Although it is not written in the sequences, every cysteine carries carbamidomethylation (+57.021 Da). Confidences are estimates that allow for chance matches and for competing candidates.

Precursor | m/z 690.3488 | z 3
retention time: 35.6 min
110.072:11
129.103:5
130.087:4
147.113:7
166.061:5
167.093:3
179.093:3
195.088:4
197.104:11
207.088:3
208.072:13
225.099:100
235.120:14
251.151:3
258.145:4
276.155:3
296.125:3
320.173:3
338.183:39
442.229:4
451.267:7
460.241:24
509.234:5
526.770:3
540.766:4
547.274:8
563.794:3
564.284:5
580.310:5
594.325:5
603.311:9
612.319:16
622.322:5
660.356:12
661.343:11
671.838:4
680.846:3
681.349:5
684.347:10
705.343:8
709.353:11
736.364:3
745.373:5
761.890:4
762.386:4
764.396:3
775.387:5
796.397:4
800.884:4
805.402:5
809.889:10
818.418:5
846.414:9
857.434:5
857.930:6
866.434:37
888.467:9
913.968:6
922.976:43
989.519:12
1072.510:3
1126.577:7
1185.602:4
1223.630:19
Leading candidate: SHILEQ(+0.98)HPHTLDLSPSEK (almost certain, 99%)
Molecular formula: C90H141N25O31
Calculated mass: 2068.0225 Da
Precursor error: +1.0 ppm
Matched intensity: 90%
Source protein: Spindlin interactor and repressor of chromatin-binding protein (SPINDOC, Q9BUA3)
Residues: 108-125
Measured neutral mass: 2068.025 Da
Ions assigned:
b2 225.099
y16++ 922.976
b3 338.183
y15++ 866.434
y4 460.241
y11 1223.630
y11++ 612.319
internal HP 235.120
y9 989.519
y6 660.356
y17+++ 661.343
immonium H 110.072
a2 197.104
b6 709.353
precursor-H2O+++ 684.347
y14++ 809.889
b7 846.414
y11-H2O++ 603.311
y8 888.467
b12++ 705.343
y5 547.274
b4 451.267
y1 147.113
y10 1126.577
y15-H2O++ isotope 857.930
y16-H2O++ 913.968
b5 580.310
y13++ 745.373
b14++ 805.402
internal LEQ(+0.98)H 509.234
a7 818.418
y15-H2O++ 857.434
y7 775.387
y1-H2O 129.103
y12++ isotope 681.349
y12-H2O++ 671.838
y2-H2O 258.145
b14-H2O++ 796.397
b13++ isotope 762.386
y4-H2O 442.229
b13++ 761.890
y14-H2O++ 800.884
b9++ 540.766
y1-NH3 130.087
b3-H2O 320.173
y2 276.155
y12++ 680.846
y10++ 563.794
y13-H2O++ 736.364
b2-H2O 207.088
internal HI 251.151

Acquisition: The sample derives from Homo sapiens. enzyme=trypsin. Fragmentation was done with HCD.